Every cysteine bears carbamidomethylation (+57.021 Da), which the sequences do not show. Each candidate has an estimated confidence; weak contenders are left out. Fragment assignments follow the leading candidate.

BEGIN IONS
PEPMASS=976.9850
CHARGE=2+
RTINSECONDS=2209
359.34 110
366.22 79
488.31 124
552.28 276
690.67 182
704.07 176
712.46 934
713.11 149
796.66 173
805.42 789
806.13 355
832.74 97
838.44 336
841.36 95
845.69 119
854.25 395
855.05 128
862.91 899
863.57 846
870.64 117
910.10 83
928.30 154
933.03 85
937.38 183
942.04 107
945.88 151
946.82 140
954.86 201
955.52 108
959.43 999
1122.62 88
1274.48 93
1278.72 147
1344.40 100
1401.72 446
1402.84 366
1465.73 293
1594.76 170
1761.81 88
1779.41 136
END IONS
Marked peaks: -
Suggested sequence: no peptide assigned
Precursor neutral mass: 1951.955 Da

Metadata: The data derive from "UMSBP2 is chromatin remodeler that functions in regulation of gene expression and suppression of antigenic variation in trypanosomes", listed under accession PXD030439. Species of origin: Trypanosoma brucei. Recorded for this sample: material: cell lysate; treatment: affinity pull-down with TbUMSBP2 bait; extract: high-salt eluate, SDS-PAGE gel band, tryptic digest. Enzyme used for proteolysis: trypsin. Spectra from LTQ Orbitrap, fragmentation method CID. Expect fragment mass errors of up to 0.5 m/z.